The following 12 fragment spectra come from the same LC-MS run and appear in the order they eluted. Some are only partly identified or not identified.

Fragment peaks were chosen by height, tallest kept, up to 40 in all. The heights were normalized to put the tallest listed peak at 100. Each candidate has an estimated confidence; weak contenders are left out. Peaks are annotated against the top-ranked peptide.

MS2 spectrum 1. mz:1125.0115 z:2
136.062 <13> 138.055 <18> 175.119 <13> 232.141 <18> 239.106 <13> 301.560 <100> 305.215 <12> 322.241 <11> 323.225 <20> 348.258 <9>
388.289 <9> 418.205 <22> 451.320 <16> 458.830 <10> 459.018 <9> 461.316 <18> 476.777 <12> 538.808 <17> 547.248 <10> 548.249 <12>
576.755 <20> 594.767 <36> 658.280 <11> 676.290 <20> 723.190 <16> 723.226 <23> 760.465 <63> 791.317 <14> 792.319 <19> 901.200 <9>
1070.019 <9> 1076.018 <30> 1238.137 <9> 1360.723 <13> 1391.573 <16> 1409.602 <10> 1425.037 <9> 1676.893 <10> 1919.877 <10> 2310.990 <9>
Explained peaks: y1+ (175.119); y2+ (232.141); y4+ (418.205); y5+ (547.248); y6+ (676.290); y7+ (791.317); b1+ (461.316); b4+ (760.465); y6-H2O+ (658.280); whole tag (305.215); y5+ isotope (548.249); y7+ isotope (792.319)
Proposed peptides: {"[+304.2071]-RIADSS[+79.9663]VQTDDEEGEGR at M+1": "45%", "[+304.2071]-RIADS[+79.9663]SVQTDDEEGEGR at M+1": "20%", "[+304.2071]-RIADSSVQT[+79.9663]DDEEGEGR at M+1": "15%", "[+304.2071]-RIADS[+79.9663]SVQ[+0.9840]TDDEEGEGR": "15%"}

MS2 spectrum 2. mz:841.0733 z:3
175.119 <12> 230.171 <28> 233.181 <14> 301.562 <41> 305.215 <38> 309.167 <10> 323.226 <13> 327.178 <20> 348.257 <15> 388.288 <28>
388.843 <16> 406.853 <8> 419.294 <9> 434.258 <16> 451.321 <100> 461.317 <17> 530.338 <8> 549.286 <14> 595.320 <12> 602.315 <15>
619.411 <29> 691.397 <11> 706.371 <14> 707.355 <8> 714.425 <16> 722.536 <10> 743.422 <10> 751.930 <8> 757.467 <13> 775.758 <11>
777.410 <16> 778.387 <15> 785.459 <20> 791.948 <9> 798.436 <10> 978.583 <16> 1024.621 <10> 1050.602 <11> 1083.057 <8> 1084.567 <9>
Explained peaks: no ion series assigned
Proposed peptides: none found

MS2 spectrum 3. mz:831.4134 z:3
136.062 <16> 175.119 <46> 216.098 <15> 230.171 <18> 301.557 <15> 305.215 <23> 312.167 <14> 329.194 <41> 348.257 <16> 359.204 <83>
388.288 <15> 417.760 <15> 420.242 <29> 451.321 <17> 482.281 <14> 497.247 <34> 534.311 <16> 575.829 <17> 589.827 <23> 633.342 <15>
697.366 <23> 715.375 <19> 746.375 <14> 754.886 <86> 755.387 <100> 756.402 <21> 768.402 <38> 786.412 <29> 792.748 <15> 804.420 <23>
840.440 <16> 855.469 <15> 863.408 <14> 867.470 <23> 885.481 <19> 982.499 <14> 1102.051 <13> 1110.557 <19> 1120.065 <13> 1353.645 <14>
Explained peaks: y1+ (175.119); y3+ (359.204); b6++ (482.281); b8++ (589.827); b9++ (633.342); b10++ (697.366); b11++ (754.886); b12++ (804.420); y7-H3PO4+ (715.375); y8-H3PO4+ (786.412); y9-H3PO4+ (885.481); b11-NH3++ (746.375); whole tag (305.215); b11++ isotope (755.387)
Proposed peptides: {"[+304.2071]-RQSSVTSQSQDVASLSS[+79.9663]PSR at M+1": "75%", "[+304.2071]-RQSSVTSQSQDVASLS[+79.9663]SPSR at M+1": "5%", "[+304.2071]-RQSSVTSQSQDVAS[+79.9663]LSSPSR at M+1": "5%"}

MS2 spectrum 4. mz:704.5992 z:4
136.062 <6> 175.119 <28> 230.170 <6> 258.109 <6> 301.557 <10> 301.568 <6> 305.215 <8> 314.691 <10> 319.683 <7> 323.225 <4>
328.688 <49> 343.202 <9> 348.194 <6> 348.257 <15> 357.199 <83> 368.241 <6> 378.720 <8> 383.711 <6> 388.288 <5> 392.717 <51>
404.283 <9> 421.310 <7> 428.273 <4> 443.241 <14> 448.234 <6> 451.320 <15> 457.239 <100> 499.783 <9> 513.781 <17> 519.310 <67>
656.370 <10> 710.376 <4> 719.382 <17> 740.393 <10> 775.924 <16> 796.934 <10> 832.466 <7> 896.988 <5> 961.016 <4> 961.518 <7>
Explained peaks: y1+ (175.119); y3+ (428.273); b1+ (404.283); b2+ (519.310); b3+ (656.370); b3++ (328.688); b4++ (357.199); b5++ (392.717); b6++ (457.239); b7++ (513.781); b3-H2O++ (319.683); b4-H2O++ (348.194); b5-H2O++ (383.711); b6-H2O++ (448.234); b11-H3PO4++ (719.382); int. GAE (258.109); whole tag (305.215)
Proposed peptides: {"[+304.2071]-VDHGAEIITQS[+79.9663]PSRSSVAS[+79.9663]PRR at M+1": "35%", "[+304.2071]-VDHGAEIITQS[+79.9663]PSRS[+79.9663]SVASPRR at M+1": "10%", "[+304.2071]-VDHGAEIITQS[+79.9663]PSRSS[+79.9663]VASPRR at M+1": "10%", "[+304.2071]-VDHGAEIITQS[+79.9663]PS[+79.9663]RSSVASPRR at M+1": "5%"}

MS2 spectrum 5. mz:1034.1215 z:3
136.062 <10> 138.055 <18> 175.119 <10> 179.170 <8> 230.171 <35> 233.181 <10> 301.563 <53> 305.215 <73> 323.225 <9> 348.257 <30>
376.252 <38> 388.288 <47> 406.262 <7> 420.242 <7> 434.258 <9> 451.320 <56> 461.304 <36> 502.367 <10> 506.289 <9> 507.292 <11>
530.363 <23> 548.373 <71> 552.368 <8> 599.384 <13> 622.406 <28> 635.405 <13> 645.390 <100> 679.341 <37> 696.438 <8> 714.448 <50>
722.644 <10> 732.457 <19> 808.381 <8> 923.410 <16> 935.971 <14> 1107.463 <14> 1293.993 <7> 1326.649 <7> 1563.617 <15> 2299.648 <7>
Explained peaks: y1+ (451.320); y2+ (548.373); b1+ (376.252); b2+ (507.292); b4+ (679.341); b5+ (808.381); b6+ (923.410); y2-H2O+ (530.363); y4-H3PO4+ (714.448); y6-H3PO4++ (622.406); b8-H3PO4+ (1107.463); a1+ (348.257); whole tag (305.215)
Proposed peptides: {"[+304.2071]-AMGDEDS[+79.9663]DESGGGS[+79.9663]PK[+304.2071]PS[+79.9663]PK[+304.2071]": "50%", "[+304.2071]-AMGDEDS[+79.9663]DES[+79.9663]GGGS[+79.9663]PK[+304.2071]PSPK[+304.2071]": "15%", "[+304.2071]-AMGDEDS[+79.9663]DES[+79.9663]GGGSPK[+304.2071]PS[+79.9663]PK[+304.2071]": "15%", "[+304.2071]-AMGDEDSDES[+79.9663]GGGS[+79.9663]PK[+304.2071]PS[+79.9663]PK[+304.2071]": "10%"}

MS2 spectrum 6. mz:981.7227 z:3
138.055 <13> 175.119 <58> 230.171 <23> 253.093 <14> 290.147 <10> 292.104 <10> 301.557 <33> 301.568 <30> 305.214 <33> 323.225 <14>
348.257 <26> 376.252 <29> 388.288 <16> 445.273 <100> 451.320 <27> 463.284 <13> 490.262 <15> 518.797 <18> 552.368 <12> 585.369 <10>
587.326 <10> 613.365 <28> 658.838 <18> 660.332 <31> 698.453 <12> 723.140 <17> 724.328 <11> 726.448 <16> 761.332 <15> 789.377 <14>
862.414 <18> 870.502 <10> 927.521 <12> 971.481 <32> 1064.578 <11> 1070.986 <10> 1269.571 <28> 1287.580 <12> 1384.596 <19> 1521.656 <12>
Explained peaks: y1+ (175.119); y2+ (290.147); y4+ (490.262); y6+ (724.328); b1+ (376.252); y6-CH4SO+ (660.332); y7-CH4SO+ (789.377); b2-H3PO4+ (445.273); b4-H3PO4+ (613.365); b5-H3PO4+ (726.448); b7-H3PO4+ (870.502); b8-H3PO4+ (927.521); b9-H3PO4+ (1064.578); b11-H3PO4++ (658.838); a1+ (348.257); int. HD (253.093); whole tag (305.214)
Proposed peptides: {"[+304.2071]-AS[+79.9663]PALGSGHHDGS[+79.9663]GDS[+79.9663]LEM[+15.9949]SSLDR": "75%", "[+304.2071]-AS[+79.9663]PALGSGHHDGSGDS[+79.9663]LEM[+15.9949]S[+79.9663]SLDR": "5%"}

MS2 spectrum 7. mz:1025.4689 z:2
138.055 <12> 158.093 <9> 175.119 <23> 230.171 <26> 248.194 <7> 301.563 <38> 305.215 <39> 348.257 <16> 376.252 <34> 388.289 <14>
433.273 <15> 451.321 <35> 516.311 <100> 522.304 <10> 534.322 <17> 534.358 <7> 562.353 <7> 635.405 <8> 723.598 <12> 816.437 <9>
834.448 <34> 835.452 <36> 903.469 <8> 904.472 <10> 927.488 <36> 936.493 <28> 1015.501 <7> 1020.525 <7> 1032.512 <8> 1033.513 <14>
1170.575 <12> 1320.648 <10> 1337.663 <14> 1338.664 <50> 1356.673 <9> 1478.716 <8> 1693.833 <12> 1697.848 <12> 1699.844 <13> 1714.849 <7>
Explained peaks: y1+ (175.119); y4+ (522.304); y7+ (834.448); b1+ (376.252); b2+ (433.273); y1-NH3+ (158.093); y7-H2O+ (816.437); y8-H3PO4+ (903.469); y9-H3PO4+ (1032.512); y12-H3PO4+ (1337.663); b3-H3PO4+ (516.311); a1+ (348.257); whole tag (305.215); y7+ isotope (835.452); y8-H3PO4+ isotope (904.472); y9-H3PO4+ isotope (1033.513); y12-H3PO4+ isotope (1338.664)
Proposed peptides: {"[+304.2071]-AGT[+79.9663]PAHES[+79.9663]PQSSIFR at M+1": "95%"}

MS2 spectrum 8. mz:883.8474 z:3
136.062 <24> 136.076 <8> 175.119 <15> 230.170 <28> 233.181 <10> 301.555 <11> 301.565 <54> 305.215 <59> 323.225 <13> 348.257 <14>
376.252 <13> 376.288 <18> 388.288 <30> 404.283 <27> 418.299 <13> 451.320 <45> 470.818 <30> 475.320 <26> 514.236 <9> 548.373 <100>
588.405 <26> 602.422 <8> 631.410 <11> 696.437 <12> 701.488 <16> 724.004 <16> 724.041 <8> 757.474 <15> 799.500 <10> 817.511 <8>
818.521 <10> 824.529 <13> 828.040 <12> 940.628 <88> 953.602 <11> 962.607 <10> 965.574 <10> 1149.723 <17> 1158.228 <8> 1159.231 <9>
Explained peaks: y1+ (451.320); y2+ (548.373); y5+ (817.511); b1+ (404.283); b2+ (475.320); b3+ (588.405); b4+ (701.488); y3-H2O+ (631.410); y5-H2O+ (799.500); b6-H3PO4+ (940.628); b6-H3PO4++ (470.818); a1+ (376.288); whole tag (305.215); y5+ isotope (818.521)
Proposed peptides: {"[+304.2071]-VAIIRT[+79.9663]PPK[+304.2071]S[+79.9663]PATPK[+304.2071] at M+1": "75%", "[+304.2071]-VAIIRT[+79.9663]PPK[+304.2071]SPAT[+79.9663]PK[+304.2071] at M+1": "20%"}

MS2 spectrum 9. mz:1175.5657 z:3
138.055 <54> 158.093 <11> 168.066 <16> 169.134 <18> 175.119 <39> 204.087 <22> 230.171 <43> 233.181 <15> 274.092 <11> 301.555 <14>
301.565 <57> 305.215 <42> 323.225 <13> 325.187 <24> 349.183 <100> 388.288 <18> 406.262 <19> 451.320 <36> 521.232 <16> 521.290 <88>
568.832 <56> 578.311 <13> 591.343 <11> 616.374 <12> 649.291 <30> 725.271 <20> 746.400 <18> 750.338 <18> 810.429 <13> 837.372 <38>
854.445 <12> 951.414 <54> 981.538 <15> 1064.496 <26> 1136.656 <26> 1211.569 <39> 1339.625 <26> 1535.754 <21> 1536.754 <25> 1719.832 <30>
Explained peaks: y1+ (175.119); y3+ (349.183); y5+ (521.232); y7+ (649.291); y8+ (750.338); y9+ (837.372); y10+ (951.414); y11+ (1064.496); y12+ (1211.569); y13+ (1339.625); y15+ (1535.754); y17+ (1719.832); b1+ (406.262); b2+ (521.290); b3+ (578.311); y1-NH3+ (158.093); b6-H2O+ (1136.656); b6-H2O++ (568.832); b9-H2O++ (746.400); b10-H2O++ (810.429); int. PVQ (325.187); whole tag (305.215); y15+ isotope (1536.754)
Proposed peptides: {"[+304.2071]-TN[+0.9840]GK[+304.2071]GSPEEQS[+79.9663]PSPVQFINSTGAGDSSR at M+1": "90%"}

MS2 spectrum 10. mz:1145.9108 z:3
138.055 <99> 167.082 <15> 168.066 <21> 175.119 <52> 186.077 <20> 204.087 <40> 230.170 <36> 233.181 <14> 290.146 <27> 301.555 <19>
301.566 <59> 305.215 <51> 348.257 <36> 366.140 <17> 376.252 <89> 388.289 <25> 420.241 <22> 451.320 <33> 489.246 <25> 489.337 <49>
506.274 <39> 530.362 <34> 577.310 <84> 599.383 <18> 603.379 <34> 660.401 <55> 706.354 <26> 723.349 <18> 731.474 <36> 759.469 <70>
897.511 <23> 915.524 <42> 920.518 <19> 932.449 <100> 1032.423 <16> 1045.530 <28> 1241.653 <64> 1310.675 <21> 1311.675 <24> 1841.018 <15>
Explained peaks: y1+ (175.119); y4+ (506.274); y5+ (577.310); y6+ (706.354); y8+ (932.449); y9+ (1045.530); y11+ (1241.653); b1+ (376.252); b2+ (489.337); b3+ (603.379); b4+ (660.401); b5+ (759.469); y4-NH3+ (489.246); y12-H3PO4+ (1310.675); y14-H3PO4++ (920.518); b7-H3PO4+ (915.524); a1+ (348.257); a5+ (731.474); int. PK[+304.2071] (530.362); whole tag (305.215); y12-H3PO4+ isotope (1311.675)
Proposed peptides: {"[+304.2071]-ALNGVSS[+79.9663]PVSSNPK[+304.2071]S[+79.9663]PVLPEEAPFSR at M+1": "75%", "[+304.2071]-ALNGVS[+79.9663]SPVSSNPK[+304.2071]S[+79.9663]PVLPEEAPFSR at M+1": "20%"}

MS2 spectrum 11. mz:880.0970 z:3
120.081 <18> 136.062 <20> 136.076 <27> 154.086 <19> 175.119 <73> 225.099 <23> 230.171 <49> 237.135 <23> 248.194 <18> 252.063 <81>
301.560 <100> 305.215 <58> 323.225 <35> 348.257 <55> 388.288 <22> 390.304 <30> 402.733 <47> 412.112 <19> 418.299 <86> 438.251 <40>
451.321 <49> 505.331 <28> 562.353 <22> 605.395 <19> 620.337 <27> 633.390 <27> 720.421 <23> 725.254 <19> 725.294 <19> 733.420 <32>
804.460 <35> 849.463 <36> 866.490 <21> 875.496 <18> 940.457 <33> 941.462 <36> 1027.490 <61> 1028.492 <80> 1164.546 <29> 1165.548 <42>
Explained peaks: y1+ (175.119); b4+ (733.420); b5+ (804.460); b6+ (875.496); Imm-F (120.081); whole tag (305.215)
Proposed peptides: {"[+304.2071]-TQQAAAPQQAAAPEPTS[+79.9663]AFNPR at M+2": "20%", "[+304.2071]-TQQAAAPQQAAAPEPT[+79.9663]SAFNPR at M+2": "15%", "[+304.2071]-TQQAAAPQQAAAPEPT[+79.9663]SAFN[+0.9840]PR at M+1": "5%", "[+304.2071]-TQQAAAPQQ[+0.9840]AAAPEPT[+79.9663]SAFNPR at M+1": "5%"}

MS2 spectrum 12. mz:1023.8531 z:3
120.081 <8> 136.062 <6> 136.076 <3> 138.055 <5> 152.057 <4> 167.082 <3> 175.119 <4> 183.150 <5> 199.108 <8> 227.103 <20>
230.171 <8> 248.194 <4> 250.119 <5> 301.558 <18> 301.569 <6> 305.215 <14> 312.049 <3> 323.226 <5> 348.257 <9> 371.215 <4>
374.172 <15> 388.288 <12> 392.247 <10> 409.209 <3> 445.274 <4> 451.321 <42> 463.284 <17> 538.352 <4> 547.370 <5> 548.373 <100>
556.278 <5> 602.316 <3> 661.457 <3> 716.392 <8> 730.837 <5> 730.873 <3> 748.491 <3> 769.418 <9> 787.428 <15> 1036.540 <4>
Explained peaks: y1+ (451.321); y2+ (548.373); y3+ (661.457); y4+ (748.491); b1+ (392.247); b2+ (463.284); b2-H2O+ (445.274); b5-H3PO4+ (716.392); b6-H3PO4+ (787.428); int. PE-CO (199.108); int. PE (227.103); int. PEF (374.172); Imm-F (120.081); whole tag (305.215)
Proposed peptides: {"[+304.2071]-SAPSS[+79.9663]APST[+79.9663]PLSTDAPEFLSIPK[+304.2071] at M+1": "30%", "[+304.2071]-SAPS[+79.9663]SAPST[+79.9663]PLSTDAPEFLSIPK[+304.2071] at M+1": "15%", "[+304.2071]-SAPSS[+79.9663]APS[+79.9663]TPLSTDAPEFLSIPK[+304.2071] at M+1": "5%", "[+304.2071]-SAPSSAPS[+79.9663]T[+79.9663]PLSTDAPEFLSIPK[+304.2071] at M+1": "5%"}

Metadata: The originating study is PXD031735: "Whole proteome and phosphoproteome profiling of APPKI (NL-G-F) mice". The sample derives from Mus musculus. The sample: material: brain. Proteins were subjected to digestion with trypsin. Instrument: Q Exactive HF (fragmentation by HCD).